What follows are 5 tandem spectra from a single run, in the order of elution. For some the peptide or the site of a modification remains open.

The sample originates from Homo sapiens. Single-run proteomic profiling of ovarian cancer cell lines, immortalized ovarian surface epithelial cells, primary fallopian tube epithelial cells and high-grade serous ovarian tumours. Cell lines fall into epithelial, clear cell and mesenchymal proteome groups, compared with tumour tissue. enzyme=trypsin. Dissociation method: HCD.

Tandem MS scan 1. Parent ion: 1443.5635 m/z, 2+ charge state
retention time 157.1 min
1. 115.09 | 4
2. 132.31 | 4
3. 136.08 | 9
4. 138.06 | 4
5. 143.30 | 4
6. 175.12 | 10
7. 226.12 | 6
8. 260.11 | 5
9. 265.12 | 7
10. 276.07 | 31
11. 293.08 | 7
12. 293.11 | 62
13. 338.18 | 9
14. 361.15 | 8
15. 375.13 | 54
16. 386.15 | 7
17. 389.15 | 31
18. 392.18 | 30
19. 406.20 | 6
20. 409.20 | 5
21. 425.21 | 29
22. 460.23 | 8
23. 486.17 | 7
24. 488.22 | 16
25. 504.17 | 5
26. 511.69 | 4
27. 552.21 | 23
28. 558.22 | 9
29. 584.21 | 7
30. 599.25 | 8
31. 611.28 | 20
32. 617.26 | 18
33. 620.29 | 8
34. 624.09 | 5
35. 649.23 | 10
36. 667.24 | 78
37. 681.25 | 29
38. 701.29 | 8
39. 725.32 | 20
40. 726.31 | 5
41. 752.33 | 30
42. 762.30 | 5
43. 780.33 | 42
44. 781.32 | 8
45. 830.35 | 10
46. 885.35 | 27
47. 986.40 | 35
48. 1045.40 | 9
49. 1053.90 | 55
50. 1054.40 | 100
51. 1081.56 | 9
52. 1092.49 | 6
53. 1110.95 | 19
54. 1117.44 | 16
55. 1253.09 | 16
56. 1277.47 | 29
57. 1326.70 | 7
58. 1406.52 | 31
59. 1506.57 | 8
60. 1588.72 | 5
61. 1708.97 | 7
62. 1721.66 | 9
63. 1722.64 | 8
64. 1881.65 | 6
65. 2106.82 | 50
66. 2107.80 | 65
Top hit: YEVC[Carbamidomethyl]DIPQC[Carbamidomethyl]SEVEC[Carbamidomethyl]MTC[Carbamidomethyl]NGESYR
Certainty: 0.99
Not ruled out: none in contention
Modifications: carbamidomethylation on C4, carbamidomethylation on C9, carbamidomethylation on C14 and carbamidomethylation on C17
Monoisotopic mass: 2885.1071 Da
Bond coverage: 16 of 22
Taxon: Homo sapiens
Annotated peaks: y1 = 175.12; y2 = 338.18; y3 = 425.21; y5 = 611.28; y6 = 725.32; y7 = 885.35; y8 = 986.40; y9 = 1117.44; y10 = 1277.47; y11 = 1406.52; y14 = 1721.66; y17 = 2106.82; y17++ = 1053.90; b2 = 293.11; b3 = 392.18; b4 = 552.21; b5 = 667.24; b6 = 780.33; y17-NH3++ = 1045.40; b5-H2O = 649.23; b6-H2O = 762.30; a2 = 265.12; a6 = 752.33; internal-PQ = 226.12; internal-VC[Carbamidomethyl] = 260.11; internal-C[Carbamidomethyl]D = 276.07; internal-VC[Carbamidomethyl]D = 375.13; internal-PQC[Carbamidomethyl] = 386.15; internal-EVC[Carbamidomethyl] = 389.15; internal-VC[Carbamidomethyl]DI = 488.22; internal-EVC[Carbamidomethyl]D = 504.17; internal-PQC[Carbamidomethyl]SEV = 701.29; Y immonium = 136.08; y17++ isotope = 1054.40

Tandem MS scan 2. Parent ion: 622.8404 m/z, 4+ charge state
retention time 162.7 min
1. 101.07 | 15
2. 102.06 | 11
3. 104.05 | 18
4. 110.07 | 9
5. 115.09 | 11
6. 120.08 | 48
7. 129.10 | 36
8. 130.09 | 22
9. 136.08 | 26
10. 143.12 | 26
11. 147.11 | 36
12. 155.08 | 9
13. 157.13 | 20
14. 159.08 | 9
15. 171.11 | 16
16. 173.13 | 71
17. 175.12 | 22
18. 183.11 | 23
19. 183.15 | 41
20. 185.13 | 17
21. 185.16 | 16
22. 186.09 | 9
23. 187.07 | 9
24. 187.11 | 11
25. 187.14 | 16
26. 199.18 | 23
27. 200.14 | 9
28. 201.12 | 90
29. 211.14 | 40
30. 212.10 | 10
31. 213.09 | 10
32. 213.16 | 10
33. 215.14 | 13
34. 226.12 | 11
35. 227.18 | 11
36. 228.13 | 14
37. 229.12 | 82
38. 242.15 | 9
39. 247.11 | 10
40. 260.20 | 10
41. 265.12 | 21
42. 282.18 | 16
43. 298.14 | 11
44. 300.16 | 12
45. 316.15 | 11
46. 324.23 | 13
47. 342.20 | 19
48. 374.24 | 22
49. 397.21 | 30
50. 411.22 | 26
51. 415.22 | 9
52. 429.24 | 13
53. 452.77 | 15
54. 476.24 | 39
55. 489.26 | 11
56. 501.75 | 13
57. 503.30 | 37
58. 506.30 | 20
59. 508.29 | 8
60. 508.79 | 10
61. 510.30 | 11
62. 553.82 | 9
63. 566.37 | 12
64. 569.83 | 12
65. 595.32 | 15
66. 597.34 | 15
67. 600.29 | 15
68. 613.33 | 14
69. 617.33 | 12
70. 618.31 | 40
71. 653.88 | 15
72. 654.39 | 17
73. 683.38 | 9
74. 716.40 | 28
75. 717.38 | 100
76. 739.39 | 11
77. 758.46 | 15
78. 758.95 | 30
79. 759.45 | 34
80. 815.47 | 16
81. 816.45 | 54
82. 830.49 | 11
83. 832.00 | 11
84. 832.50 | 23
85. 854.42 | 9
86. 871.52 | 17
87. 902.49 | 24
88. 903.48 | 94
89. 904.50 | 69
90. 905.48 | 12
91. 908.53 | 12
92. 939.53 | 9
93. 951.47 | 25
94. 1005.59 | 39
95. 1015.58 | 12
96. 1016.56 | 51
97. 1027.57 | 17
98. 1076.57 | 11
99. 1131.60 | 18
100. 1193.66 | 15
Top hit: SLNAASAMGPAPLISTPPSRPPQVK isolated at M+1
Certainty: 0.65
Not ruled out: SLN[Deamidated]AASAMGPAPLISTPPSRPPQVK (prob. 0.25)
The 1 Da shift has two readings: isotope or deamidation.
Taxon: Homo sapiens
Annotated peaks (first sequence): y1 = 147.11; y3 = 374.24; y6+++ = 242.15; y8 = 908.53; y9 = 1005.59; y9++ = 503.30; y10++ = 553.82; y11 = 1193.66; y11++ = 597.34; y12++ = 653.88; y14++ = 758.95; y14+++ = 506.30; b2 = 201.12; y1-H2O = 129.10; y1-NH3 = 130.09; b2-H2O = 183.11; b3-NH3 = 298.14; a2 = 173.13; internal-GPA = 226.12; internal-APL = 282.18; internal-PLI = 324.23; Q immonium = 101.07; M immonium = 104.05; y12++ isotope = 654.39; y14++ isotope = 759.45

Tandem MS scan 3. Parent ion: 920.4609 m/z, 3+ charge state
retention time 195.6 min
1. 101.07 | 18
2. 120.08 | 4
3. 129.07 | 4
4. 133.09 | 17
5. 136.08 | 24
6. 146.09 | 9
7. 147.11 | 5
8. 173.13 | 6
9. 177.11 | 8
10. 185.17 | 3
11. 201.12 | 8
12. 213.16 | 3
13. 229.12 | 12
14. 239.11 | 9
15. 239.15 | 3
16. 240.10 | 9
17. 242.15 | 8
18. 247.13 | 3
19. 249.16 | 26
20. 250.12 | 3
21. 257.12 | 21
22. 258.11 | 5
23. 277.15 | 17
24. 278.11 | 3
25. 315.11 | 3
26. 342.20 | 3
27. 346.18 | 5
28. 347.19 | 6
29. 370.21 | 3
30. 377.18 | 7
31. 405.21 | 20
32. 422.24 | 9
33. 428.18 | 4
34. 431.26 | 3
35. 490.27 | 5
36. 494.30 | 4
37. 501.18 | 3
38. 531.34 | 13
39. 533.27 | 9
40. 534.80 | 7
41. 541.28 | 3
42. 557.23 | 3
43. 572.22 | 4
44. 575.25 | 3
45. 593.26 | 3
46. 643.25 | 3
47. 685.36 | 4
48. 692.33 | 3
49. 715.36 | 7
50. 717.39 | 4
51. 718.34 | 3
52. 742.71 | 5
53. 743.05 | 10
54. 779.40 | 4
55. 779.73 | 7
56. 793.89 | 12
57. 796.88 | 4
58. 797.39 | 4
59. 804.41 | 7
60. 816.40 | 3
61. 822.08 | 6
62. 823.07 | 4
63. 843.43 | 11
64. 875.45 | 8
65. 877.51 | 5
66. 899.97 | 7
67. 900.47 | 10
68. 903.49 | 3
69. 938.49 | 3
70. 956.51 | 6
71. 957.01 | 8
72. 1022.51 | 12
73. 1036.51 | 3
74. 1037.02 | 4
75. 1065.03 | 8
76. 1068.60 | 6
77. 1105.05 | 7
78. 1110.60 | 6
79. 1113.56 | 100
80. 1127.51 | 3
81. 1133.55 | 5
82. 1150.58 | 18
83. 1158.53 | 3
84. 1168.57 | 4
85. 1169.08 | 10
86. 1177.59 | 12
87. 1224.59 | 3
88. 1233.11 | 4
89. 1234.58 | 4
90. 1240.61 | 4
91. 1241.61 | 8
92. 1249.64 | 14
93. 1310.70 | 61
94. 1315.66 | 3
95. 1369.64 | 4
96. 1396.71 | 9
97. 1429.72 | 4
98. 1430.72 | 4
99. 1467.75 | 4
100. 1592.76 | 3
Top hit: YLQQPGC[Carbamidomethyl]LLVGTNMDNRLPLENGR isolated at M+1
Certainty: 0.90
Not ruled out: none in contention
Modifications: carbamidomethylation on C7
Monoisotopic mass: 2757.3691 Da
Bond coverage: 11 of 23
Taxon: Homo sapiens
Annotated peaks: y3 = 346.18; y6 = 685.36; y9 = 1068.60; y9++ = 534.80; y14++ = 793.89; y15++ = 843.43; y16++ = 899.97; y17++ = 956.51; y19++ = 1065.03; y20++ = 1113.56; y21++ = 1177.59; y22++ = 1241.61; b2 = 277.15; b3 = 405.21; b4 = 533.27; y20-NH3++ = 1105.05; y21-NH3++ = 1169.08; y22-NH3++ = 1233.11; a2 = 249.16; internal-PGC[Carbamidomethyl] = 315.11; internal-LQQ = 370.21; internal-PGC[Carbamidomethyl]LL = 541.28; Q immonium = 101.07; Y immonium = 136.08; y16++ isotope = 900.47; y17++ isotope = 957.01

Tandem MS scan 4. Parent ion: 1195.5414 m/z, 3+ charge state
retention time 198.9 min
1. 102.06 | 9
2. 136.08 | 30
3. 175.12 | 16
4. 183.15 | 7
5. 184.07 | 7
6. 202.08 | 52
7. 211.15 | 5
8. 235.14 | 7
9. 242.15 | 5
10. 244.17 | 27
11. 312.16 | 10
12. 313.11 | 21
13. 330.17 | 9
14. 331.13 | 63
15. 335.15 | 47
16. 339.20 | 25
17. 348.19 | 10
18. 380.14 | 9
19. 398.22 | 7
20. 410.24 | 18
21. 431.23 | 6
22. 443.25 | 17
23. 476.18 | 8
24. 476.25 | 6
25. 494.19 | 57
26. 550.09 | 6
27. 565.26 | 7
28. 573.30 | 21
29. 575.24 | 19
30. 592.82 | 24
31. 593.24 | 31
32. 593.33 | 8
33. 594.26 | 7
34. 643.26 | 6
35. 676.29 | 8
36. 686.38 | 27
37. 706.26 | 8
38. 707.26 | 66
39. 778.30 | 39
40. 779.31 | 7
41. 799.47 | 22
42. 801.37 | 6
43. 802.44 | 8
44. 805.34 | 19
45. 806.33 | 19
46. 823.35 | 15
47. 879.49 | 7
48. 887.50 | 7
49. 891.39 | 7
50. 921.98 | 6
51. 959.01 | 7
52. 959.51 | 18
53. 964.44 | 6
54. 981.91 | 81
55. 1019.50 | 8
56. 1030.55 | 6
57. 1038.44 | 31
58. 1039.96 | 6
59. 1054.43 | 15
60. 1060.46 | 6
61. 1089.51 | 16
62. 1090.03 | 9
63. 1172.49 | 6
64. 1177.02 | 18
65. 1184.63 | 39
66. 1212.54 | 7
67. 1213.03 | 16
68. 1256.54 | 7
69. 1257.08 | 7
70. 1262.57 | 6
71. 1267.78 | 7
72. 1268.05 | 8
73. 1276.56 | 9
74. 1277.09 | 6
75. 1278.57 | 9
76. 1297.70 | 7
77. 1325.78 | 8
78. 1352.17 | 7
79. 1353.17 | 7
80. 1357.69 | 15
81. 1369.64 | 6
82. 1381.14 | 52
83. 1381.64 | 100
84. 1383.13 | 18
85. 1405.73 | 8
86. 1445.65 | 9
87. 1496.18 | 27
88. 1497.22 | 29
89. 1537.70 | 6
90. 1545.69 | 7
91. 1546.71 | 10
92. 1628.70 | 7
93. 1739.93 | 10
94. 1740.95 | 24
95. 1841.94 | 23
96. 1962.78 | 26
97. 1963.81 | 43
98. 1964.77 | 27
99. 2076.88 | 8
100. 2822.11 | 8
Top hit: NSEYVTEPIQAYIIPSGDAHQSEYIAPC[Carbamidomethyl]DC[Carbamidomethyl]R isolated at M+1
Certainty: 0.85
Not ruled out: none in contention
Modifications: carbamidomethylation on C28 and carbamidomethylation on C30
Monoisotopic mass: 3582.6031 Da
Bond coverage: 14 of 30
Taxon: Homo sapiens
Annotated peaks: y1 = 175.12; y2 = 335.15; y5 = 707.26; y6 = 778.30; y7 = 891.39; y8 = 1054.43; y17 = 1962.78; y17++ = 981.91; y18++ = 1038.44; y24++ = 1381.14; y25++ = 1445.65; y26++ = 1496.18; y27++ = 1545.69; b2 = 202.08; b3 = 331.13; b4 = 494.19; b7 = 823.35; b2-H2O = 184.07; b3-H2O = 313.11; b4-H2O = 476.18; b5-H2O = 575.24; b6-H2O = 676.29; b7-H2O = 805.34; b7-NH3 = 806.33; b23-NH3++ = 1257.08; internal-PI-CO = 183.15; internal-PI = 211.15; internal-IQ = 242.15; internal-VTE-H2O = 312.16; internal-VTE = 330.17; internal-PIQ = 339.20; internal-AYI = 348.19; internal-SEY = 380.14; internal-PIQA = 410.24; internal-IQAY = 476.25; internal-PIQAY = 573.30; E immonium = 102.06; Y immonium = 136.08; y24++ isotope = 1381.64

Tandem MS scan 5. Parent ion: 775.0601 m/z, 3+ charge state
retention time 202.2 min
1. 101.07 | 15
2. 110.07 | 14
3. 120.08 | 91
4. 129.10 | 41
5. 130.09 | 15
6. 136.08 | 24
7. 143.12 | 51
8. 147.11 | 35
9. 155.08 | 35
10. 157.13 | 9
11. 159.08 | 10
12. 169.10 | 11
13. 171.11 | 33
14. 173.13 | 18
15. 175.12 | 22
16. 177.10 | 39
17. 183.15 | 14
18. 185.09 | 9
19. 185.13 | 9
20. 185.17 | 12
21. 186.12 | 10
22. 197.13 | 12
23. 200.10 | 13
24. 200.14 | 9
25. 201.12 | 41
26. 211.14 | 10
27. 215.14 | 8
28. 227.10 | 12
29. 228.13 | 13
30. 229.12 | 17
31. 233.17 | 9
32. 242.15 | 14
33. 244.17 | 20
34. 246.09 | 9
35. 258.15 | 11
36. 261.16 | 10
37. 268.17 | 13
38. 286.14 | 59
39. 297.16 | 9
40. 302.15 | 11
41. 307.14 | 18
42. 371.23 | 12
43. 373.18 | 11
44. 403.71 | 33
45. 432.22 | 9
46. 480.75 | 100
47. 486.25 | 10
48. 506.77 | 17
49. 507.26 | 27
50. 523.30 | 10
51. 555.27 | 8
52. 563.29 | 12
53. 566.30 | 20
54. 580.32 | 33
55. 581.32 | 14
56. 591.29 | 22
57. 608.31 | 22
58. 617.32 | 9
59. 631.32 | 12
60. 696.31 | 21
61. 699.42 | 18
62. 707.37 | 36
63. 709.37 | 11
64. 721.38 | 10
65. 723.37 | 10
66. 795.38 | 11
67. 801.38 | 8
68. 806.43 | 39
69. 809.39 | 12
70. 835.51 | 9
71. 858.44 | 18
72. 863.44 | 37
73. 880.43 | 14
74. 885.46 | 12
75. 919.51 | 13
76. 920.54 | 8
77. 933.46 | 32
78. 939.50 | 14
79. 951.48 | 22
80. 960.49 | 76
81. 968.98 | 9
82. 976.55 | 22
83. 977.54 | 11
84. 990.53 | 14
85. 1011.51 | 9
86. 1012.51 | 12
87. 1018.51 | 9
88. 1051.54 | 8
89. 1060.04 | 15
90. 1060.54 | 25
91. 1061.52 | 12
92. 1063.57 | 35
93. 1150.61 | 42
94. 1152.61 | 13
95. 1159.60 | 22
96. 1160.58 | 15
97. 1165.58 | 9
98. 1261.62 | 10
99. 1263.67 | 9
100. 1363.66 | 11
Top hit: GFPGLEGHPGLPGFPGPEGPPGPR
Certainty: 0.99
Not ruled out: none in contention
Modifications: none
Monoisotopic mass: 2322.1546 Da
Bond coverage: 12 of 23
Taxon: Homo sapiens
Annotated peaks: y1 = 175.12; y5 = 523.30; y6 = 580.32; y7 = 709.37; y8++ = 403.71; y9 = 863.44; y9++ = 432.22; y10 = 960.49; y10++ = 480.75; y13++ = 631.32; y21++ = 1011.51; y22++ = 1060.04; b3 = 302.15; b8 = 795.38; b12 = 1159.60; y6-NH3 = 563.29; y15-H2O++ = 707.37; a2 = 177.10; internal-PGL = 268.17; internal-PGLEGH = 591.29; H immonium = 110.07; F immonium = 120.08; y22++ isotope = 1060.54